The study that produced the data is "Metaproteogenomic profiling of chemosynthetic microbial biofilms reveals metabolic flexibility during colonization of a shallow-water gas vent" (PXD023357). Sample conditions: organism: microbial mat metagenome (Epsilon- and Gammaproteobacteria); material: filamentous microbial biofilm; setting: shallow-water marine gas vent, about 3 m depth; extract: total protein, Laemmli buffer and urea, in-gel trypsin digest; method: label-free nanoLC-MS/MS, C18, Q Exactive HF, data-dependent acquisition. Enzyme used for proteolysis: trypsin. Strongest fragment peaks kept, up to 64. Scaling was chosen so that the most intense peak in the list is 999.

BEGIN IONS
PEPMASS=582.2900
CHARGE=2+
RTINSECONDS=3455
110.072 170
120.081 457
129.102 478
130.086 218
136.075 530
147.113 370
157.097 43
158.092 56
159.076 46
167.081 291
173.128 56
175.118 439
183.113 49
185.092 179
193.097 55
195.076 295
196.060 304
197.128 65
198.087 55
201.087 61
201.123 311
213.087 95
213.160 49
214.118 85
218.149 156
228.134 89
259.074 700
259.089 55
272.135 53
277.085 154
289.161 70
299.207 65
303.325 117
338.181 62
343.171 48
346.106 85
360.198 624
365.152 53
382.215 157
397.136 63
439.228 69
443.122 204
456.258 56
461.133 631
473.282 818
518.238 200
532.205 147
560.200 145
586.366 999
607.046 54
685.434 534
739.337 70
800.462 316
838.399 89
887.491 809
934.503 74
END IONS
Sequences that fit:
1. EM(+15.99)SDVIIANR [0.99]
Mods: oxidation on M2
Molecular formula: C47H82N14O18S
Precursor mass error: +0.2 ppm
Explained intensity: 53%
Bond coverage: 8 of 9
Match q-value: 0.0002
Peaks accounted for: 158.092 y1-NH3, 175.118 y1, 213.087 b2-CH4SO, 213.160 int. VI, 259.074 b2-H2O, 272.135 y2-NH3, 277.085 b2, 289.161 y2, 343.171 y3-NH3, 346.106 b3-H2O, 360.198 y3, 456.258 y4-NH3, 461.133 b4-H2O, 473.282 y4, 560.200 b5-H2O, 586.366 y5, 685.434 y6, 800.462 y7, 887.491 y8